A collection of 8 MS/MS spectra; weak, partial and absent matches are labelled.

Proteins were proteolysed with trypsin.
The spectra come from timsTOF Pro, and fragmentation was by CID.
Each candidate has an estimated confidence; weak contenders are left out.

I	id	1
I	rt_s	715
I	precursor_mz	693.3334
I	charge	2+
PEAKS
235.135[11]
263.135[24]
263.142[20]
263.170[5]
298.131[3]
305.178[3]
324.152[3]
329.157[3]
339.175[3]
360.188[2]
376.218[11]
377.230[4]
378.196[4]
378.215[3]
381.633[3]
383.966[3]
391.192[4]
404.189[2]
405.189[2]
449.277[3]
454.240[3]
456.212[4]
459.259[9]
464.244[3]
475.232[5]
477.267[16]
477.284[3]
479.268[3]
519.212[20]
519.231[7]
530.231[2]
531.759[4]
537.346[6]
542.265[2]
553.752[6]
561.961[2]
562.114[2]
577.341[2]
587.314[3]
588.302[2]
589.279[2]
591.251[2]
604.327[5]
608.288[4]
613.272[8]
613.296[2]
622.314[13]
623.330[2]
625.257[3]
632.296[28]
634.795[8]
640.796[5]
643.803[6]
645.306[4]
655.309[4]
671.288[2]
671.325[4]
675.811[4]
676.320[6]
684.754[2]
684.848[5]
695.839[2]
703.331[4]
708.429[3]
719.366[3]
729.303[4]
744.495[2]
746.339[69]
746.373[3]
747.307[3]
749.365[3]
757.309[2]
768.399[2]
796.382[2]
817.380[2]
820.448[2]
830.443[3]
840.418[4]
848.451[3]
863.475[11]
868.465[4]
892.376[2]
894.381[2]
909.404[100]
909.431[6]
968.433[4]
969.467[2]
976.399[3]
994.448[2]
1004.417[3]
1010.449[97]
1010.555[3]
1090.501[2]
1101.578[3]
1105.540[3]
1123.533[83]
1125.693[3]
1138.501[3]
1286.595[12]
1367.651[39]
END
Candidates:
#1 VYLTYNLDGGDR, probability 0.99
Theoretical neutral mass: 1384.6623 Da; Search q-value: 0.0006
Matched peaks:
m/z 263.142: b2
m/z 329.157: y3-H2O
m/z 376.218: b3
m/z 404.189: y4
m/z 449.277: a4
m/z 459.259: b4-H2O
m/z 477.267: b4
m/z 519.212: y5
m/z 553.752: y10-NH3²⁺
m/z 622.314: b5-H2O
m/z 632.296: y6
m/z 634.795: y11-H2O²⁺
m/z 643.803: y11²⁺
m/z 729.303: y7-NH3
m/z 746.339: y7
m/z 892.376: y8-NH3
m/z 909.404: y8
m/z 1010.449: y9
m/z 1105.540: y10-H2O
m/z 1123.533: y10
m/z 1286.595: y11

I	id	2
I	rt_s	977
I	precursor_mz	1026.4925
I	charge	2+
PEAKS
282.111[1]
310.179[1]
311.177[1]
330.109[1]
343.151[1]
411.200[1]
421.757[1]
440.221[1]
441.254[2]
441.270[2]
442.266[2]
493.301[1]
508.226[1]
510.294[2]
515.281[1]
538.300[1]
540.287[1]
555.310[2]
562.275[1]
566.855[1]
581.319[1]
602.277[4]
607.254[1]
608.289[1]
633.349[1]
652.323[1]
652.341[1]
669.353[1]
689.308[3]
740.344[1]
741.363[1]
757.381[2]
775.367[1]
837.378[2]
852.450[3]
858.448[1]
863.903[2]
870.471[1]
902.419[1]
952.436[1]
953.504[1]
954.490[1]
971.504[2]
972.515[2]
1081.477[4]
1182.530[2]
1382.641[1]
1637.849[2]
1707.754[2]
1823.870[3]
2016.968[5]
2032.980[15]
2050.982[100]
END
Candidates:
#1 IDVLNN[Deamidated]SLTGSTFSYEYK, probability 0.75
#2 IDVLN[Deamidated]NSLTGSTFSYEYK, probability 0.15
Matched peaks under the best match:
m/z 310.179: y2
m/z 441.270: b4
m/z 555.310: b5
m/z 602.277: y4
m/z 652.323: b6-H2O
m/z 689.308: y5
m/z 740.344: b7-NH3
m/z 757.381: b7
m/z 852.450: b8-H2O
m/z 870.471: b8
m/z 953.504: b9-H2O
m/z 954.490: b9-NH3
m/z 971.504: b9
m/z 972.515: b9 isotope
m/z 1081.477: y9
m/z 1182.530: y10
m/z 1382.641: y12
m/z 1707.754: y15-NH3
m/z 1823.870: y16

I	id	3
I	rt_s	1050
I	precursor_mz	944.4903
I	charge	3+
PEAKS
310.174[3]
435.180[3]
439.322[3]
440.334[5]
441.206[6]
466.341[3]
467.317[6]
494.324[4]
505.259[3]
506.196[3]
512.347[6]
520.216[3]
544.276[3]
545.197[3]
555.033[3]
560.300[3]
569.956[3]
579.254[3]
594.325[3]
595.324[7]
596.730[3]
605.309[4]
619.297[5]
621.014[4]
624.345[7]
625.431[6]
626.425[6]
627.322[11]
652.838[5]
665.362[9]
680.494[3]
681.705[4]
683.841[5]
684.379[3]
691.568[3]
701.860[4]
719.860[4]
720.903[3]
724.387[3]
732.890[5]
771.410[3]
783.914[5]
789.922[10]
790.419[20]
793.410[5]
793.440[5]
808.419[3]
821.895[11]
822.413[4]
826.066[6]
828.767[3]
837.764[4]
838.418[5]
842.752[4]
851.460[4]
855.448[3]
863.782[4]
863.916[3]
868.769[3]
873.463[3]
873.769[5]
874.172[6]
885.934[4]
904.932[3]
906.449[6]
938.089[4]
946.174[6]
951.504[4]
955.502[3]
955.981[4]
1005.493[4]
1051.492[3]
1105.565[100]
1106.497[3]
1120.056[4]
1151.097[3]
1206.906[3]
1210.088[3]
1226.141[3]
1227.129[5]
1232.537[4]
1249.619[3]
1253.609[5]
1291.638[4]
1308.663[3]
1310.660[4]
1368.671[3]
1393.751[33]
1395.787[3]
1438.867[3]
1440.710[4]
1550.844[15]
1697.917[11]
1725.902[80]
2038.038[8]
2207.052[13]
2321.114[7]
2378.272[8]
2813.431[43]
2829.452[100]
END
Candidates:
#1 VLLSVLGNHQGAGFAN[Deamidated]FPSQQAASAFAK, probability 0.75
#2 VLLSVLGNHQGAGFANFPSQQAASAFAK isolated at M+1, probability 0.15
Matched peaks under the best match:
m/z 441.206: internal-PSQQ
m/z 494.324: b5-H2O
m/z 512.347: b5
m/z 544.276: y11-H2O²⁺
m/z 594.325: y6
m/z 625.431: b6
m/z 665.362: y7
m/z 719.860: y14²⁺
m/z 724.387: b15-NH3²⁺
m/z 732.890: b15²⁺
m/z 790.419: b16²⁺
m/z 793.410: y8
m/z 821.895: y16²⁺
m/z 855.448: b17-NH3²⁺
m/z 873.769: y26³⁺
m/z 885.934: y18²⁺
m/z 955.981: b19²⁺
m/z 1105.565: y11
m/z 1210.088: y24²⁺
m/z 1253.609: y25²⁺
m/z 1393.751: b14
m/z 2207.052: y22

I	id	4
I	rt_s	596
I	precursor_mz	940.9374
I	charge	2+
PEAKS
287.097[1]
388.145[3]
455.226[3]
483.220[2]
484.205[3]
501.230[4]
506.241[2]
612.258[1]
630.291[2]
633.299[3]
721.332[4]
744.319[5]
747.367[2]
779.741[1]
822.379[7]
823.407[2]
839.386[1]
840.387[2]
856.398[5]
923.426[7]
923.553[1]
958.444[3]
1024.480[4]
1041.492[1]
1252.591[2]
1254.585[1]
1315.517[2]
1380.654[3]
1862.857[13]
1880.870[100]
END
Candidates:
#1 HQMPASGITTLN[Deamidated]YGMMK, probability 0.65
Matched peaks:
m/z 612.258: y5-NH3
m/z 744.319: y6
m/z 822.379: b8
m/z 923.426: b9
m/z 958.444: y8
m/z 1024.480: b10
m/z 1041.492: y9-H2O
m/z 1252.591: b12

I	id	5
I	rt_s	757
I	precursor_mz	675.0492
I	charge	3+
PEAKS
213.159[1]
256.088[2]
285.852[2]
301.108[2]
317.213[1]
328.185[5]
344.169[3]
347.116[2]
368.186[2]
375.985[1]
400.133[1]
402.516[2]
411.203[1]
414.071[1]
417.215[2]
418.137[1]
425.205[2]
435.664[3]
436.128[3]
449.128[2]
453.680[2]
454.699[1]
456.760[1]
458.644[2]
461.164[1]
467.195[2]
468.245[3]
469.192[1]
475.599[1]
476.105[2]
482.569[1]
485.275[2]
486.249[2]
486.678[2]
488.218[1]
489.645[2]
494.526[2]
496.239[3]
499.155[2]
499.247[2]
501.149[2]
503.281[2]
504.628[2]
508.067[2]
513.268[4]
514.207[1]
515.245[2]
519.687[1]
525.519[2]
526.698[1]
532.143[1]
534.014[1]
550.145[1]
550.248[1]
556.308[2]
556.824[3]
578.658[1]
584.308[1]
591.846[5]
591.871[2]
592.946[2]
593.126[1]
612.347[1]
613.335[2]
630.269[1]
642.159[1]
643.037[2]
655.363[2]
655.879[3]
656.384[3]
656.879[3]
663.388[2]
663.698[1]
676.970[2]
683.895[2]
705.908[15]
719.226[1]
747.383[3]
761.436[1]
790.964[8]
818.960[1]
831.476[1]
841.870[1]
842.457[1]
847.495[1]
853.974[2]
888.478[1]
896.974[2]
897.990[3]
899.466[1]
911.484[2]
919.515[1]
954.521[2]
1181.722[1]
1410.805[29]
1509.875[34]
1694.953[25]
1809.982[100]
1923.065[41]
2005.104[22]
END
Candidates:
#1 VLDNAVTQIRPLQ[Deamidated]QQGIK isolated at M+1, probability 0.75
Matched peaks:
m/z 213.159: b2
m/z 317.213: y3
m/z 328.185: b3
m/z 425.205: b4-NH3
m/z 456.760: y8²⁺
m/z 468.245: internal-PLQ[Deamidated]Q
m/z 485.275: a5
m/z 496.239: b5-NH3
m/z 499.247: internal-LQ[Deamidated]QQ
m/z 513.268: b5
m/z 556.308: y5-NH3
m/z 705.908: y12²⁺
m/z 790.964: y14²⁺
m/z 896.974: y16-NH3²⁺
m/z 954.521: b9
m/z 1410.805: y12
m/z 1509.875: y13
m/z 1694.953: y15
m/z 1809.982: y16
m/z 1923.065: y17

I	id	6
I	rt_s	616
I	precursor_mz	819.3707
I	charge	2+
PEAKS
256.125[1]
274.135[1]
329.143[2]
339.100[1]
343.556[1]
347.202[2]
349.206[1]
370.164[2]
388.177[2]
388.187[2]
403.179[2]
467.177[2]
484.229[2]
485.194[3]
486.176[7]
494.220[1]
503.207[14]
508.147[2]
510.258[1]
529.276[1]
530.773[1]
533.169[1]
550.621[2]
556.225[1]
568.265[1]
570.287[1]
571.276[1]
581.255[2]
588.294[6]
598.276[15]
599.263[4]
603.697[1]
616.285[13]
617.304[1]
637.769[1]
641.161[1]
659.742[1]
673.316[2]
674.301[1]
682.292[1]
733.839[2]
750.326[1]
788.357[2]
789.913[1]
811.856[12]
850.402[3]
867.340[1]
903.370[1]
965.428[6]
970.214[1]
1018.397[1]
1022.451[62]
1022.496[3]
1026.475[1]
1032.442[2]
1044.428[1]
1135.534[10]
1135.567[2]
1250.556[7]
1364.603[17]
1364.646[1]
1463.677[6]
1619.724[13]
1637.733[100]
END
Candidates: no confident match

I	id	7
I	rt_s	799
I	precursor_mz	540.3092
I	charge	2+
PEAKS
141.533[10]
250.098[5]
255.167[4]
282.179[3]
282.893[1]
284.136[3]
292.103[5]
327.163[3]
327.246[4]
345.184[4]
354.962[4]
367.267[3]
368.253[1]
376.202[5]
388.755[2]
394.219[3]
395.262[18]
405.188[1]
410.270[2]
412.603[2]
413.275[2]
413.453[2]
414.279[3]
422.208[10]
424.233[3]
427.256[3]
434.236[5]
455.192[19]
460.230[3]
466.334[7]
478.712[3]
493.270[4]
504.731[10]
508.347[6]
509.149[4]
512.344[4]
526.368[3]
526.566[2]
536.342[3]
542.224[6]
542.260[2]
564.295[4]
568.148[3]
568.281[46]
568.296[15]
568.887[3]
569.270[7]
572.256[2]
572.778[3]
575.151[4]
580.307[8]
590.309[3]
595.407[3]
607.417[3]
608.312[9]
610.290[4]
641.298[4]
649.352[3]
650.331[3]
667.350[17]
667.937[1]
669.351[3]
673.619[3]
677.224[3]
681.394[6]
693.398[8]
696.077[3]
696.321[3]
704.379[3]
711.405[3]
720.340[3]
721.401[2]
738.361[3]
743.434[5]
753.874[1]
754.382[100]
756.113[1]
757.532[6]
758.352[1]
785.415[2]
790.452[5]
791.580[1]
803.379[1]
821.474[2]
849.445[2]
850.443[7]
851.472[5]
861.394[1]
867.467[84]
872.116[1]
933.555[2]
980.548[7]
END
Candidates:
#1 VLLSVLGNHQ, probability 0.99
Theoretical neutral mass: 1078.6135 Da; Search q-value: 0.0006
Matched peaks:
m/z 284.136: y2
m/z 395.262: b4-H2O
m/z 413.275: b4
m/z 434.236: y8²⁺
m/z 512.344: b5
m/z 568.281: y5
m/z 607.417: b6-H2O
m/z 650.331: y6-NH3
m/z 667.350: y6
m/z 754.382: y7
m/z 850.443: y8-NH3
m/z 867.467: y8
m/z 933.555: b9
m/z 980.548: y9

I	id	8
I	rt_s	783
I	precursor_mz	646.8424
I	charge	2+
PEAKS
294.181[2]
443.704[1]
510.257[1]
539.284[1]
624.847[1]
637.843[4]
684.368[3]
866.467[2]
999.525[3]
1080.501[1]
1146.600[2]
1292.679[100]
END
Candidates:
#1 RGLEIDVTDFK, probability 0.90
Theoretical neutral mass: 1291.6772 Da; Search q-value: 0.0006
Matched peaks:
m/z 294.181: y2
m/z 510.257: y4
m/z 637.843: p-H2O²⁺
m/z 684.368: b6
m/z 866.467: b8-H2O
m/z 999.525: b9
m/z 1146.600: b10